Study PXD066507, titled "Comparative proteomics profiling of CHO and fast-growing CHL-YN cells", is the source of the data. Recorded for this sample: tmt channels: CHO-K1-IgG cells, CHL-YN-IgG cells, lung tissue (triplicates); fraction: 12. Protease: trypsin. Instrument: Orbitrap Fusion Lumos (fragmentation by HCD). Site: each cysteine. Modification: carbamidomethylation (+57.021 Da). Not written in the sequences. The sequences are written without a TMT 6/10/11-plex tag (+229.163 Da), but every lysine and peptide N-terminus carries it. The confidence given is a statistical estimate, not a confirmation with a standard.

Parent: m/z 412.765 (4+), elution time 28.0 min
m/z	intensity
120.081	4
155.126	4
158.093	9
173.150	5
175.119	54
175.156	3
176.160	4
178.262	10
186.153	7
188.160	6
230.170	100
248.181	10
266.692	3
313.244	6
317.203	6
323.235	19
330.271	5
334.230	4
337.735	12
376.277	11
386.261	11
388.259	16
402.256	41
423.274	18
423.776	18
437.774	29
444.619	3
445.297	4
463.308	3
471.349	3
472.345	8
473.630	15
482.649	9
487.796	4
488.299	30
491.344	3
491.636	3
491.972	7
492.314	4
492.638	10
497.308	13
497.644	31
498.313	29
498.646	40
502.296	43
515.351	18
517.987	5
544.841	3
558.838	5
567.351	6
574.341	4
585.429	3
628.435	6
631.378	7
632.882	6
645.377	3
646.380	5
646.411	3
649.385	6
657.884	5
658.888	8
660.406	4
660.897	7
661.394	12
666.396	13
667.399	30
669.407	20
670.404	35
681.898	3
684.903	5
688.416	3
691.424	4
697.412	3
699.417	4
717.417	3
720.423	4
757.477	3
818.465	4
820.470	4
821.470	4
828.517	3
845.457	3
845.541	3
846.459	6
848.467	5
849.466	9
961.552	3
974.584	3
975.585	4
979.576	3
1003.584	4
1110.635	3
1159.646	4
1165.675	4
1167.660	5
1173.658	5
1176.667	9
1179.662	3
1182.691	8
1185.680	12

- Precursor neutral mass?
  1647.031 Da, the result of (m/z minus 1.00728) times 4.

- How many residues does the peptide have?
  8 residues long.

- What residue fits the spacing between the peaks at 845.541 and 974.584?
  The step is 129.043; glutamate (E) has residue mass 129.043 and matches it.

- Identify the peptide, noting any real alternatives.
  SKEAEIKR
Probability: 0.99

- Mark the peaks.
  158.093 y1-NH3, 175.119 y1, 230.170 cleaved tag, 266.692 y2(2+), 317.203 b1, 323.235 y3(2+), 337.735 b2(2+), 402.256 b3(2+), 423.274 y5(2+), 423.776 y5(2+) 13C, 437.774 b4(2+), 444.619 y7(3+), 487.796 y6(2+), 502.296 b5(2+), 515.351 y2-NH3, 558.838 b6(2+), 628.435 y3-NH3, 757.477 y4-NH3, 828.517 y5-NH3, 845.541 y5, 974.584 y6, 975.585 a5, 1003.584 b5